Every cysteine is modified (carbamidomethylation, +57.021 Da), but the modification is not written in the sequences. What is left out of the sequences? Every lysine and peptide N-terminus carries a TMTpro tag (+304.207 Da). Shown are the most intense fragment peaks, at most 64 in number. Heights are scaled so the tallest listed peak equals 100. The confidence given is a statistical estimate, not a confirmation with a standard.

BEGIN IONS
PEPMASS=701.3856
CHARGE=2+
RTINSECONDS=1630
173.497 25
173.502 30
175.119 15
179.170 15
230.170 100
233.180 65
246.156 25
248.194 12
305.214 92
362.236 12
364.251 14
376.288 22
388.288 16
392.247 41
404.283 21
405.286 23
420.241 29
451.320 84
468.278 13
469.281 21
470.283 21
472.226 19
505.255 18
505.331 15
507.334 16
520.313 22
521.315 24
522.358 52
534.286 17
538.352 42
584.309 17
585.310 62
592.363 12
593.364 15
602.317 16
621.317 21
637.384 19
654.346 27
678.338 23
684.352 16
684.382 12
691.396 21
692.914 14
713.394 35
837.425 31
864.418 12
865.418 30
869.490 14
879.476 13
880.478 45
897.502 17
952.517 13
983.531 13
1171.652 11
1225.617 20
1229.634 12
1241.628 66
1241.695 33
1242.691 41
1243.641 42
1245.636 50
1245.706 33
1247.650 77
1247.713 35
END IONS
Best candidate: DNSGWSK 98%
Molecular formula: C49[13C]14H98N12[15N]4O19; Theoretical neutral mass: 1400.7545 Da; Intensity explained: 20%; Backbone bonds with an ion: 6 of 6; From protein: RNA helicase (Ddx3y, A0A8I6A7A4); Taxon: Rattus norvegicus; Order not fixed by the main ion series: none
Ions assigned:
305.214	intact tag
451.320	y1+
538.352	y2+
392.247	a1+
420.241	b1+
678.338	b4+
621.317	b3+
534.286	b2+
864.418	b5+

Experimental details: The sample originates from Rattus norvegicus. Proteins were subjected to digestion with trypsin. Spectra were acquired by HCD fragmentation; the instrument was Orbitrap Fusion.